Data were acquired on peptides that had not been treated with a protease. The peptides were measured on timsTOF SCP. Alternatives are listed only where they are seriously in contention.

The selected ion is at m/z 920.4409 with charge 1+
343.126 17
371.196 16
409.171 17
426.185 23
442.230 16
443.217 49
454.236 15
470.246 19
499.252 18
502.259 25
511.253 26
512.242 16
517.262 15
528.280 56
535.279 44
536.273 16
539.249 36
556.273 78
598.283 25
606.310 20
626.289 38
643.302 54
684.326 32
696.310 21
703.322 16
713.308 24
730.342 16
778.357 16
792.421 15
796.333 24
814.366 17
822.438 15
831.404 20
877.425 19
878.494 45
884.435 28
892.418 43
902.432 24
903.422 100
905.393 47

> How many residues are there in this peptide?
Length: 10 residues.

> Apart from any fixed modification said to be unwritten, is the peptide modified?
Negative.

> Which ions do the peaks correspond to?
y6-H2O = 517.262, a6 = 528.280, y6 = 535.279, y6 13C = 536.273, b6-NH3 = 539.249, b6 = 556.273, y7 = 606.310, b7-NH3 = 626.289, b7 = 643.302, y8-NH3 = 703.322, b8-NH3 = 713.308, b8 = 730.342, b9-NH3 = 814.366, b9 = 831.404, precursor-H2O = 902.432, precursor-NH3 = 903.422

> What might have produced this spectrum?
AENAGLSSTA
Confidence: near certain
Alternatives: none found

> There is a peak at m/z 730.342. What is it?
The peak at m/z 730.342 comes from b8, that is, the first 8 residues (AENAGLSS), charge 1+.

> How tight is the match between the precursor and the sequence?
Theoretical m/z 920.4320; mass error +9.7 ppm.

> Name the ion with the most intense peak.
At m/z 903.422: precursor-NH3, corresponding to the whole peptide after loss of ammonia.